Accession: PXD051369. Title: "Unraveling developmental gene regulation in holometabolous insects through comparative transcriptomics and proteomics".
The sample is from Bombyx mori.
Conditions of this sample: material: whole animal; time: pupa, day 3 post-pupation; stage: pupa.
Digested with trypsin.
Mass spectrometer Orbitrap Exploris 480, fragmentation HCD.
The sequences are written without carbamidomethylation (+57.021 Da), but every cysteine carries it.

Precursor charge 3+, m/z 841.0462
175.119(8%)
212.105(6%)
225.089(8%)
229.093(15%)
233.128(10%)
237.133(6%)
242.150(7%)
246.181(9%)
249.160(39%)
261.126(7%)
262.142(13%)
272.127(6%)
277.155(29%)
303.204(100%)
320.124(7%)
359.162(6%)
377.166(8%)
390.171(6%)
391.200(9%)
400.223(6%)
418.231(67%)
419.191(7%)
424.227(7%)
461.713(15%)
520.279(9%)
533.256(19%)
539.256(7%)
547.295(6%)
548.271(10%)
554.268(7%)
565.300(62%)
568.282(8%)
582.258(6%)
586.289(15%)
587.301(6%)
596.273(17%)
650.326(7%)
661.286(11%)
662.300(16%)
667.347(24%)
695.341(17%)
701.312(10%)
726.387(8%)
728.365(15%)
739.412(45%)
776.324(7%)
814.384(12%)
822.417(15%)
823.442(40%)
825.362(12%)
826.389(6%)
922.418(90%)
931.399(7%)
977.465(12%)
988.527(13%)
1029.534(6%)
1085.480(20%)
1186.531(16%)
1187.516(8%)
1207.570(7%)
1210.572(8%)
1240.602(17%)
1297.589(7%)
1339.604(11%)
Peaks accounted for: 262.142 [y2+ +DK] | 377.166 [y3+ +D] | 533.256 [y5+ +GV] | 662.300 [y6+ +E] | 825.362 [y7+ +Y] | 922.418 [y8+ +P] | 461.713 [y8++] | 1085.480 [y9+ +Y] | 1186.531 [y10+ +T] | 277.155 [b2+ +YI] | 520.279 [b4+ +KD] | 977.465 [b9+] | 359.162 [y3-H2O+] | 249.160 [a2+] | 272.127 [int(GVD)] | 661.286 [int(PYEGVD)]
What it could be:
- YIKDN(deam)GGIDTEQTYPYEGVDDK: fairly high, 90%
Modifications: deamidation on N5
Precursor mass error: -0.5 ppm
Matched intensity: 31%
Bond coverage: 11 of 21
Protein: Fibroinase (Q6T9Z7)
Neutral mass: 2520.117 Da
Residues whose order the peaks leave open: Y1-I2, K3-D4, N5-D9, T10-Q12, G18-V19, D21-K22